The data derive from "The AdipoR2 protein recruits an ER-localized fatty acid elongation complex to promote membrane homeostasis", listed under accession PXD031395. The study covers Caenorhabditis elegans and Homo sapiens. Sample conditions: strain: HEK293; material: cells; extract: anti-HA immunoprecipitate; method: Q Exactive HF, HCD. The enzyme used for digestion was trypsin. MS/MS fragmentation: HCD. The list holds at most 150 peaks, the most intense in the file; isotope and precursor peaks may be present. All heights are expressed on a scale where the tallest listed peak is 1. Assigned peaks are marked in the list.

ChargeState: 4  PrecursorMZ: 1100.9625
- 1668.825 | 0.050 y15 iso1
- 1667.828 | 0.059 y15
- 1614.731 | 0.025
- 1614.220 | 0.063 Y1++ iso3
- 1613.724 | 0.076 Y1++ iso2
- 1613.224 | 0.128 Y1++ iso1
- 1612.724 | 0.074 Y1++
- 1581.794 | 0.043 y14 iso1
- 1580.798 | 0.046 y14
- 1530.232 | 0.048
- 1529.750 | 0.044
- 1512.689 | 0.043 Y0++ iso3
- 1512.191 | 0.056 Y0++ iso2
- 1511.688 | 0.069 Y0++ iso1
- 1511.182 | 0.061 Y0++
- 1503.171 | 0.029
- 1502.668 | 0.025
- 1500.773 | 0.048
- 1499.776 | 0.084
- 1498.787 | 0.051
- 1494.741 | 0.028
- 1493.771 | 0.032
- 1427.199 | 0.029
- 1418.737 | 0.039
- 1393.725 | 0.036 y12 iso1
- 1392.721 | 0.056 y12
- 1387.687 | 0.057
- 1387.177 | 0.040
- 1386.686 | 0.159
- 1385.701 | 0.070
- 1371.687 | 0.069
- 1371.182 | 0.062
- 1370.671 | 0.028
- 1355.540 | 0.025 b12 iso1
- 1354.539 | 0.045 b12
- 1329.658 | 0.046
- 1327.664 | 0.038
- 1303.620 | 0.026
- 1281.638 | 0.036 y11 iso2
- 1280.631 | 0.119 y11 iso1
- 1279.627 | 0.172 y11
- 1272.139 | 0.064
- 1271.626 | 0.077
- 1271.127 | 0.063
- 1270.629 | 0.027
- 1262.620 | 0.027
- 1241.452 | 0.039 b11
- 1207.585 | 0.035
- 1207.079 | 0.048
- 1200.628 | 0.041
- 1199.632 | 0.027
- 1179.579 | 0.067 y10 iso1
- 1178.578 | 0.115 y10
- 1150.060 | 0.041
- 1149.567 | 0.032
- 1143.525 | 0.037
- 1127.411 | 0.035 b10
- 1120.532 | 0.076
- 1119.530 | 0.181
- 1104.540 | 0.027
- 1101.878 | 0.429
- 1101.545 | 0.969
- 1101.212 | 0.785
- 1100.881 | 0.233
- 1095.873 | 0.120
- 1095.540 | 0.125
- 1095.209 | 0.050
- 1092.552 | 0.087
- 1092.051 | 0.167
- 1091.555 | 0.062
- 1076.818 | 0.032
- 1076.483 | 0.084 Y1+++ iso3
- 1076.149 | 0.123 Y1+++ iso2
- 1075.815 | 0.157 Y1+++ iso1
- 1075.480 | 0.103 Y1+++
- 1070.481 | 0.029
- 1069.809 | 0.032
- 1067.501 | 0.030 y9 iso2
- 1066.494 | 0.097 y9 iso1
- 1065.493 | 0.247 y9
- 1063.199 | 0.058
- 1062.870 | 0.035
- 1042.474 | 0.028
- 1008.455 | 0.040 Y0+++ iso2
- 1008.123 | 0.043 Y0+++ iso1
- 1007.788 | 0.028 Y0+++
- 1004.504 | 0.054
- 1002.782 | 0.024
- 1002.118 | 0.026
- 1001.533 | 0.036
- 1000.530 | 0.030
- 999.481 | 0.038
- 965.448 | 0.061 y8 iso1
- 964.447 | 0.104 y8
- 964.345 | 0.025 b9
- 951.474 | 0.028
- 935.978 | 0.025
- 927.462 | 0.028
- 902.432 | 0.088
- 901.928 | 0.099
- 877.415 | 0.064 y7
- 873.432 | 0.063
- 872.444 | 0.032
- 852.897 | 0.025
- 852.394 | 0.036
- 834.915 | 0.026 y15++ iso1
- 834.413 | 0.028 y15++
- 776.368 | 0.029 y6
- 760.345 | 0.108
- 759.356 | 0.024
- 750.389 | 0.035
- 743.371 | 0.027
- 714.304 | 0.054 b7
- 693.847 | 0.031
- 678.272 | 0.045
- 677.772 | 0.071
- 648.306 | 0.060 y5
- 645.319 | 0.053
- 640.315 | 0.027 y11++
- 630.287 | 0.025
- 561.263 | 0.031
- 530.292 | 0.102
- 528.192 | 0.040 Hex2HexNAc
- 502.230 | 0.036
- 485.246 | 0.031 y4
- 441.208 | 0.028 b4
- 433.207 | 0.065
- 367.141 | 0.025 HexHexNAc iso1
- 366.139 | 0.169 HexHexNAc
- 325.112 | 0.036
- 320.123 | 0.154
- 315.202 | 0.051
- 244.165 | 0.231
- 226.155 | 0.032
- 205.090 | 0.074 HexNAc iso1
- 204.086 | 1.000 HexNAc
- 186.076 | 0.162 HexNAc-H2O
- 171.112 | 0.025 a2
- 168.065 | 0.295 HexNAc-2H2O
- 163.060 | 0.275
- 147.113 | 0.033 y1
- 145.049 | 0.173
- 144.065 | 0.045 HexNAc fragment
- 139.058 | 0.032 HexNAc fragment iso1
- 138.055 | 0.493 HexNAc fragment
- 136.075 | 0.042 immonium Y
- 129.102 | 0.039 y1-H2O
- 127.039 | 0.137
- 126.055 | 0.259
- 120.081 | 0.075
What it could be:
- TPQNSADC[Methylthio]TYN[Glycan:HexNAc2Hex6]LSSTLTLTSTQYNSHK at M+1 (90%)
Modified residues: methylthio (MMTS) blocking on C8 and an N-glycan of composition HexNAc2Hex6 on N11
Molecular formula: C177H283N37O88S2
Matched intensity: 41%
Bonds covered: 17 of 26
Neutral mass: 4399.821 Da (M+1 peak)
Residues the ladder does not order: T1-N4, S5-D7, C8-T9, S14-T15, N24-H26